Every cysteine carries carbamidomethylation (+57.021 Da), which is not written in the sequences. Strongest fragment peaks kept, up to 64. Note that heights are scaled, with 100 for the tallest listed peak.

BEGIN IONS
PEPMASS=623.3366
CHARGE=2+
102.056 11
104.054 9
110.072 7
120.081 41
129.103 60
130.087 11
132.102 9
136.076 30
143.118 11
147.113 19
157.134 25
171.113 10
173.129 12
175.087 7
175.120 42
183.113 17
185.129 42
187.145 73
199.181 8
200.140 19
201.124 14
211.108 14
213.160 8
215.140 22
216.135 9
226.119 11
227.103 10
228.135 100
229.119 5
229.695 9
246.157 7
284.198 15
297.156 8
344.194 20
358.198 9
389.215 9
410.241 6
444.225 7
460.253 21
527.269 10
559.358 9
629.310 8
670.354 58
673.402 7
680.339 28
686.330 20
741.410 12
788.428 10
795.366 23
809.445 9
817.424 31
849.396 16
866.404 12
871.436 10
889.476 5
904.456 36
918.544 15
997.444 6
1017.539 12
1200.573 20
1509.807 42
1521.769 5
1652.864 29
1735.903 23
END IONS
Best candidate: GLLLYGPPGCAK
Conf.: 0.90
Elemental formula: C57H92N14O15S
Precursor mass error: -0.1 ppm
Share of listed intensity explained: 19%
Cleavages seen: 6 of 11
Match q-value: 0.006
Protein: ATPase family gene 2 protein homolog B (Afg2b, A0A7N9VSG0)
Residues: 495-506
Precursor neutral mass: 1244.659 Da
Order not fixed by the main ion series: G1-L2, P7-A11
Annotation: 129.103 = y1-H2O | 130.087 = y1-NH3 | 136.076 = Imm-Y | 143.118 = a2 | 147.113 = y1 | 171.113 = b2 | 200.140 = y2-H2O | 201.124 = y2-NH3 | 284.198 = b3 | 629.310 = y6 | 686.330 = y7 | 849.396 = y8

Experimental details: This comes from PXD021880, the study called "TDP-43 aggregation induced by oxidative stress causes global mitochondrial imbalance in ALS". The origin of the sample is Mus musculus. The protein sample was treated with trypsin for digestion. The mass spectrometer used for acquisition was Q Exactive HF. Fragments with a clear isotope pattern were recalculated as singly charged ions.